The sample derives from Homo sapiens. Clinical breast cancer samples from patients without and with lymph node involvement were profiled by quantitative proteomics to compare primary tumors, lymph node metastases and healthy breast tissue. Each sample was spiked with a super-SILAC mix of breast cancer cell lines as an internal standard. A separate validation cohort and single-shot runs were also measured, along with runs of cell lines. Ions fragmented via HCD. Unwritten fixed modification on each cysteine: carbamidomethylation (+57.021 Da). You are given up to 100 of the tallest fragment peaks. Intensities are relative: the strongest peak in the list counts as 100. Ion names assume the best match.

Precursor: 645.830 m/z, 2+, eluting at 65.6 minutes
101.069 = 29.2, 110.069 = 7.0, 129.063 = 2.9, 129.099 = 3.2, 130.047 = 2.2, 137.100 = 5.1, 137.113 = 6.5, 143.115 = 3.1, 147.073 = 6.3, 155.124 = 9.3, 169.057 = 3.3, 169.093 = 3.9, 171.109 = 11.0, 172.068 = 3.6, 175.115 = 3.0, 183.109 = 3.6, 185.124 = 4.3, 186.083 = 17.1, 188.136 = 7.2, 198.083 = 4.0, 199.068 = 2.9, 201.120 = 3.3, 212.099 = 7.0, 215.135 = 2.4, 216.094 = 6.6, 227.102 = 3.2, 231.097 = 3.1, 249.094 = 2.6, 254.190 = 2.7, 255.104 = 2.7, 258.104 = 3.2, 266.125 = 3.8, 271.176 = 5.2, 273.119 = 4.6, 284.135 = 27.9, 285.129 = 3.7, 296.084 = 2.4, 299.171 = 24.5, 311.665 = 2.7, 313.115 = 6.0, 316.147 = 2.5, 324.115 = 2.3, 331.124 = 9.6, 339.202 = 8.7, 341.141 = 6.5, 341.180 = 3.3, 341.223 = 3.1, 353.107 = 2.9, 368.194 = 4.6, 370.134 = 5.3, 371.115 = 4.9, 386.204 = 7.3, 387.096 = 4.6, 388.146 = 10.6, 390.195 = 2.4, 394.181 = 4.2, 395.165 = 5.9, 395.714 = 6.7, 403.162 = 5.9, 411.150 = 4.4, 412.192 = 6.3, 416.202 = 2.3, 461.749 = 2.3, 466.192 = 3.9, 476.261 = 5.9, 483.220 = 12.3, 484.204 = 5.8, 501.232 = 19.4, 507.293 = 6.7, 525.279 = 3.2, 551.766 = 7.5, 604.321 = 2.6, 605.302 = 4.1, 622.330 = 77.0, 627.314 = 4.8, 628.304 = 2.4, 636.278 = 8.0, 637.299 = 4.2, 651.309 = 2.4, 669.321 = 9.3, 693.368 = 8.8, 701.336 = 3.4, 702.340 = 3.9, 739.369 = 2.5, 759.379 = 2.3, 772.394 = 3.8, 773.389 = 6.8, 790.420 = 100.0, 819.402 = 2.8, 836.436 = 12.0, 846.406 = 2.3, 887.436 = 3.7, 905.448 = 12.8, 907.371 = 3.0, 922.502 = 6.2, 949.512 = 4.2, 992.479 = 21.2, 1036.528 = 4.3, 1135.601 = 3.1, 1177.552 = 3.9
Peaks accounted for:
| m/z | ion |
|---|---|
| 110.069 | imm. H |
| 266.125 | y2-H2O |
| 271.176 | a3 |
| 273.119 | int. GQS |
| 284.135 | y2 |
| 299.171 | b3 |
| 313.115 | int. QSD-H2O |
| 331.124 | int. QSD |
| 339.202 | int. PLQ |
| 368.194 | b4-H2O |
| 386.204 | b4 |
| 388.146 | int. GQSD |
| 394.181 | y3-H2O |
| 395.165 | y3-NH3 |
| 395.714 | y7++ |
| 412.192 | y3 |
| 476.261 | int. PLQH |
| 483.220 | b5-H2O |
| 484.204 | b5-NH3 |
| 501.232 | b5 |
| 507.293 | int. PAPLQ |
| 525.279 | y4 |
| 551.766 | y10-H2O++ |
| 605.302 | y5-NH3 |
| 622.330 | y5 |
| 651.309 | b7-H2O |
| 669.321 | b7 |
| 693.368 | y6 |
| 773.389 | y7-NH3 |
| 790.420 | y7 |
| 887.436 | y8-H2O |
| 905.448 | y8 |
| 992.479 | y9 |
| 1177.552 | y11 |
Peptide call: LGQSDPAPLQHQ [90%]
Modifications: none | Theoretical neutral mass: 1289.6364 Da | Cleavages seen: 9 of 11 | From protein: Transketolase (TKT, P29401) | Species: Homo sapiens | Measured neutral mass: 1289.645 Da